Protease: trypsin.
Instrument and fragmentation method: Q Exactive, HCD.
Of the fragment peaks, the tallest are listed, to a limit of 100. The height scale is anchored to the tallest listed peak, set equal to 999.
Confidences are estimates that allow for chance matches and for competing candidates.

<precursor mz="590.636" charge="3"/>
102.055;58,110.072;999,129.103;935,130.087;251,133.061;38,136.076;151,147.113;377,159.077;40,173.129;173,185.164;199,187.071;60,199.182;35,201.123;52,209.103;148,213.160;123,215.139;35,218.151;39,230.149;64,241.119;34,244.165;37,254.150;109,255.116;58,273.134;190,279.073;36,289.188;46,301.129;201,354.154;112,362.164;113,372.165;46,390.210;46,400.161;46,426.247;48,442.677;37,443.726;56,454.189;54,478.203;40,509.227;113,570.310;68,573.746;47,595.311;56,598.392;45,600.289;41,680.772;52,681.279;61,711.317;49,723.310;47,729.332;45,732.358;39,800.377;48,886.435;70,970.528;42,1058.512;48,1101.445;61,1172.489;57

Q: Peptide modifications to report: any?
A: Modified: yes (propionamide on C13).

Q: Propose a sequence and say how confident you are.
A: KVLTGVAGEDAEC(pam)HAAK (90%)

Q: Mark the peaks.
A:
- 147.11: y1
- 218.15: y2
- 289.19: y3
- 426.25: y4
- 600.29: y5
- 729.33: y6
- 800.38: y7
- 1101.45: y10
- 1172.49: y11
- 598.39: b6
- 970.53: b10
- 129.10: y1-H2O
- 130.09: y1-NH3
- 201.12: y2-NH3
- 711.32: y6-H2O
- 732.36: b14-H2O^2
- 454.19: int. C(pam)HAA
- 102.06: immonium E
- 110.07: immonium H

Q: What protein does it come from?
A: Importin-7 (IPO7, O95373), residues 724 to 740.

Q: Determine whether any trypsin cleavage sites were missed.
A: 1; cleavage was missed after K1.